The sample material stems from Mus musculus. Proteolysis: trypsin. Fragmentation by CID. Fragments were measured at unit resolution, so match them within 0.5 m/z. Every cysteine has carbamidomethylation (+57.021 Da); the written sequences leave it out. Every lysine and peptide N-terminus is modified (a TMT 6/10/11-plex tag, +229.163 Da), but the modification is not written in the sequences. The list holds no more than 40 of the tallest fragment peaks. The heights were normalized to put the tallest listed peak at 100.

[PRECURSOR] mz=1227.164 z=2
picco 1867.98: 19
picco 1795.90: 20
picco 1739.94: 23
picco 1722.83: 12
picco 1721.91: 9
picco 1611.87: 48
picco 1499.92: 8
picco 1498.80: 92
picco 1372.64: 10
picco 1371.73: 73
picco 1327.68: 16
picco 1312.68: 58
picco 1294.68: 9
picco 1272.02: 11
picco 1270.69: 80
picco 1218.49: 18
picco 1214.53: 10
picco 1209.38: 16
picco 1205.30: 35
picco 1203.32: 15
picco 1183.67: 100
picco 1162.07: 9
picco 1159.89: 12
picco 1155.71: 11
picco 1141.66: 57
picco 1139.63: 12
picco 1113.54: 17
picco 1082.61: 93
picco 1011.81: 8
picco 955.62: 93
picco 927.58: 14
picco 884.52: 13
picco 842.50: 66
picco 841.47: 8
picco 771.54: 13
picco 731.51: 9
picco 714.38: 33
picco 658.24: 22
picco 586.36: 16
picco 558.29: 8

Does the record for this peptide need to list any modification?
No.

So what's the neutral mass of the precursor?
(m/z − 1.00728) × 2 = 2452.313 Da.

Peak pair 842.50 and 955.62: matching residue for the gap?
A difference of 113.12 is observed; it matches leucine or isoleucine (L/I), residue mass 113.08.

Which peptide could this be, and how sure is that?
GLWQQLWETPTLLWEAPR
Match probability: 99%

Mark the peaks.
1183.67: y10, 955.62: b6, 1082.61: y9, 1498.80: y12, 1270.69: b8, 1371.73: b9, 842.50: b5, 1312.68: y11, 1141.66: b7, 1611.87: y13, 714.38: b4, 1739.94: y14, 658.24: y5, 1795.90: b13, 1867.98: y15, 1218.49: parent-H2O++, 586.36: b3, 927.58: a6, 771.54: y6, 884.52: y7, 1722.83: y14-NH3, 1372.64: b9 isotope, 1721.91: y14-H2O, 1294.68: y11-H2O, 558.29: a3, 1499.92: y12 isotope